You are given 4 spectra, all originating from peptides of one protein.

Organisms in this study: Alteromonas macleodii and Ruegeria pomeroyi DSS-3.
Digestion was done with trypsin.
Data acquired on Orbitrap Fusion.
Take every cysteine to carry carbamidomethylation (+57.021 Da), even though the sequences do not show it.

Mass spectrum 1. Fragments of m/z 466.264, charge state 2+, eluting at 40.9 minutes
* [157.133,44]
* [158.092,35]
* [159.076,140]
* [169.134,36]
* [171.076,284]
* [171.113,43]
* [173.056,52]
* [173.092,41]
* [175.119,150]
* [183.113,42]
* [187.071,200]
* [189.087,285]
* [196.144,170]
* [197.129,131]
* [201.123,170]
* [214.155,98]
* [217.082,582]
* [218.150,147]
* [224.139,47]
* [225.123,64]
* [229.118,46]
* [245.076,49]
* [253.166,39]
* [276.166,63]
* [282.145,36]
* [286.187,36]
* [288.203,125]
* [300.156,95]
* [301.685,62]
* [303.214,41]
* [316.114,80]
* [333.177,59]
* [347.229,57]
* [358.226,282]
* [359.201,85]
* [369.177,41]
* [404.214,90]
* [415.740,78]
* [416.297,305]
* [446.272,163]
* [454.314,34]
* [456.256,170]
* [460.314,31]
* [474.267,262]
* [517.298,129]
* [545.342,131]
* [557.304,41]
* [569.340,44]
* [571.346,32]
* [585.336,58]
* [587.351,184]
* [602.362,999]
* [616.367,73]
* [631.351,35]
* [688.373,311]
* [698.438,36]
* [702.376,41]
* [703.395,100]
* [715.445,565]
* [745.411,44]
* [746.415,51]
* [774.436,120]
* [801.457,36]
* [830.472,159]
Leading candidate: TDLGELRK - confident, 99%
Fragment assignments: 303.214: y2 | 416.297: y3 | 545.342: y4 | 602.362: y5 | 301.685: y5(2+) | 715.445: y6 | 358.226: y6(2+) | 830.472: y7 | 415.740: y7(2+) | 217.082: b2 | 286.187: y2-NH3 | 585.336: y5-NH3 | 369.177: b4-H2O | 189.087: a2 | 159.076: int GE-CO | 171.113: int LG | 187.071: int GE | 201.123: int DL-CO | 229.118: int DL | 282.145: int LGE-H2O | 300.156: int LGE | 456.256: int GELR

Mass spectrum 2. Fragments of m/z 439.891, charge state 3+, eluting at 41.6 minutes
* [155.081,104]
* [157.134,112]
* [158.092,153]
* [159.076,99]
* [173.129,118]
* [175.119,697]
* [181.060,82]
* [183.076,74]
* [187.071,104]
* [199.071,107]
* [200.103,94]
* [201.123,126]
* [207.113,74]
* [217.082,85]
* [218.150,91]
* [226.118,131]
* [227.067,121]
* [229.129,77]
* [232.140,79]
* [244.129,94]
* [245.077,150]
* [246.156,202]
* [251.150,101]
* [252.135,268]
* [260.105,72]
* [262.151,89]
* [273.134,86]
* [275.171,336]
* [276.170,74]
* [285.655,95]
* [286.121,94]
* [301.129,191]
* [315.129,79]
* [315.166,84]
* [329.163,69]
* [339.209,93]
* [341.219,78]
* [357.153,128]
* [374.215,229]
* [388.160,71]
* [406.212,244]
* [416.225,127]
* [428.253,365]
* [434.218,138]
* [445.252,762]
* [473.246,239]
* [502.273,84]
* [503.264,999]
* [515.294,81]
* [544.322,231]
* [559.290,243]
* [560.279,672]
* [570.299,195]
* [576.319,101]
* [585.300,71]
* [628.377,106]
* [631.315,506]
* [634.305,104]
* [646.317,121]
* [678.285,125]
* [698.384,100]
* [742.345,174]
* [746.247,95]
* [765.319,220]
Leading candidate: DKIAMQADAQAR - confident, 99%
Fragment assignments: 175.119: y1 | 246.156: y2 | 374.215: y3 | 445.252: y4 | 560.279: y5 | 631.315: y6 | 244.129: b2 | 428.253: b4 | 559.290: b5 | 158.092: y1-NH3 | 229.129: y2-NH3 | 742.345: y7-NH3 | 226.118: b2-H2O | 434.218: parent-NH3(3+) | 159.076: int AD-CO | 187.071: int AD | 200.103: int QA | 260.105: int MQ | 315.129: int QAD
Another precursor seems to contribute: EDMPMGAK, 2+, precursor 439.69. Ions: 218.150: y2 | 245.077: b2 | 275.171: y3 | 406.212: y4 | 503.264: y5 | 634.305: y6

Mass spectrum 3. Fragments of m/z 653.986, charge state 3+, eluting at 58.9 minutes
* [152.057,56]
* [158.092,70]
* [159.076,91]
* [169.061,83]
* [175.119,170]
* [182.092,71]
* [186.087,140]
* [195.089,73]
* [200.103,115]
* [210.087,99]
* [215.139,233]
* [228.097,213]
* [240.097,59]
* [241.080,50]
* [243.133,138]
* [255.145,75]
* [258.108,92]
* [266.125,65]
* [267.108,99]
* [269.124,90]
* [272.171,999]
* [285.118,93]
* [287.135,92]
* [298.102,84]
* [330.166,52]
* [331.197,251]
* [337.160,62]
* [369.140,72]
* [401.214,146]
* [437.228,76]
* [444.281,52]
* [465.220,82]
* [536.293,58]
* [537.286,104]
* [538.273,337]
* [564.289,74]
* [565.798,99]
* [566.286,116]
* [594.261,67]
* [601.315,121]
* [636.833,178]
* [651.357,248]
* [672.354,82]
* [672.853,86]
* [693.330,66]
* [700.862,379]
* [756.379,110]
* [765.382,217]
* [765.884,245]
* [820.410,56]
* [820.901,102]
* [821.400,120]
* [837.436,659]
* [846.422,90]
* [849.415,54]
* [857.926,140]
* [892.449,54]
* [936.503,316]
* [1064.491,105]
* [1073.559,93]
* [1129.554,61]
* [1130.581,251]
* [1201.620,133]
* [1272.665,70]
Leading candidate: GSTGQEGAAAGHVWLHEPR - confident, 99%
Fragment assignments: 175.119: y1 | 272.171: y2 | 401.214: y3 | 538.273: y4 | 651.357: y5 | 837.436: y6 | 936.503: y7 | 1073.559: y8 | 537.286: y8(2+) | 1130.581: y9 | 565.798: y9(2+) | 1201.620: y10 | 601.315: y10(2+) | 1272.665: y11 | 636.833: y11(2+) | 672.354: y12(2+) | 700.862: y13(2+) | 765.382: y14(2+) | 857.926: y16(2+) | 158.092: y1-NH3 | 255.145: y2-NH3 | 820.410: y6-NH3 | 756.379: y14-H2O(2+) | 820.901: y15-NH3(2+) | 849.415: y16-NH3(2+) | 228.097: b3-H2O | 285.118: b4-H2O | 159.076: int TG | 186.087: int GQ | 195.089: int GH | 200.103: int GAA | 240.097: int QE-H2O | 258.108: int QE | 266.125: int AGH | 267.108: int HE | 269.124: int TGQ-H2O | 287.135: int TGQ | 337.160: int AAGH | 437.228: int WLH | 672.853: y12(2+) 13C | 765.884: y14(2+) 13C | 821.400: y15-NH3(2+) 13C

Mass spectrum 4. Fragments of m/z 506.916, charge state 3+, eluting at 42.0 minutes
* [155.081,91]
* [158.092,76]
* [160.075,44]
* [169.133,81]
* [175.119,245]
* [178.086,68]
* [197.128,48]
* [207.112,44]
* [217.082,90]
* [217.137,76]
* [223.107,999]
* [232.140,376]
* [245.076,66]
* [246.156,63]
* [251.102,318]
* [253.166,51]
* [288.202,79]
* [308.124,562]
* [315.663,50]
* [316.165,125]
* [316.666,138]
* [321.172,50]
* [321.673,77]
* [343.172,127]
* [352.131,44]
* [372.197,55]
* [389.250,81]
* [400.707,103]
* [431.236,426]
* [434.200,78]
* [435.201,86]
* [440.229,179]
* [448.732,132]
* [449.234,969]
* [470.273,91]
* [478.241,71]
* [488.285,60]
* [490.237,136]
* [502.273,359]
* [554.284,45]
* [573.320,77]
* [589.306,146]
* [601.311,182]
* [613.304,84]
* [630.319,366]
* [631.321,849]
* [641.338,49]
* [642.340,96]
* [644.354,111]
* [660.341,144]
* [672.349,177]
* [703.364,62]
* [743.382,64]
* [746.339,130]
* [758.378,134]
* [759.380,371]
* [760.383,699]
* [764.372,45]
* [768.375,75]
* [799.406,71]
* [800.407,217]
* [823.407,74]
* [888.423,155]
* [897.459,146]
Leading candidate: LREAMATDEAGQAR - confident, 99%
Fragment assignments: 175.119: y1 | 246.156: y2 | 431.236: y4 | 502.273: y5 | 631.321: y6 | 316.165: y6(2+) | 746.339: y7 | 470.273: b4 | 601.311: b5 | 672.349: b6 | 888.423: b8 | 158.092: y1-NH3 | 613.304: y6-H2O | 253.166: b2-NH3 | 573.320: a5 | 644.354: a6

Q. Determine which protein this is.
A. phosphoenolpyruvate--protein phosphotransferase (SPO3034, Q5LP18, Ruegeria pomeroyi).

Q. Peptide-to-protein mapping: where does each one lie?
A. LREAMATDEAGQAR (16-29), GSTGQEGAAAGHVWLHEPR (185-203), DKIAMQADAQAR (416-427), TDLGELRK (715-722).

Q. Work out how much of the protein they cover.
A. Coverage: 53 of 747 residues, 7%.